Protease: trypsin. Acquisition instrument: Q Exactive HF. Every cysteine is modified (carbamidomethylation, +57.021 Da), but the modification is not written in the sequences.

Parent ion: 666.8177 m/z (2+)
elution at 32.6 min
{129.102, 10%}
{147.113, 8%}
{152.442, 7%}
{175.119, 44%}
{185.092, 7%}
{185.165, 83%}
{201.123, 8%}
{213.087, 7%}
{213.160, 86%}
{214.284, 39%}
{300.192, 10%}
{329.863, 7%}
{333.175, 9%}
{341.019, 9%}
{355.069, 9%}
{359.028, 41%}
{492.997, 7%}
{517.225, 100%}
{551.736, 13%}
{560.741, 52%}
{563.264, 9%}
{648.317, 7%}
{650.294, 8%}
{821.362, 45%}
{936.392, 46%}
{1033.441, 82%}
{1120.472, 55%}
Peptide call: VLSPDGNSTEGEK - confident, 99%
Mods: none
Formula: C54H89N15O24
Explained intensity: 79%
Bonds covered: 8 of 12
Explained peaks: 129.102 is y1-H2O | 147.113 is y1 | 185.092 is internal SP | 185.165 is a2 | 201.123 is internal LS | 213.087 is internal PD | 213.160 is b2 | 300.192 is b3 | 333.175 is y3 | 517.225 is y10^2 | 551.736 is y11-H2O^2 | 560.741 is y11^2 | 563.264 is y5 | 650.294 is y6 | 821.362 is y8 | 936.392 is y9 | 1033.441 is y10 | 1120.472 is y11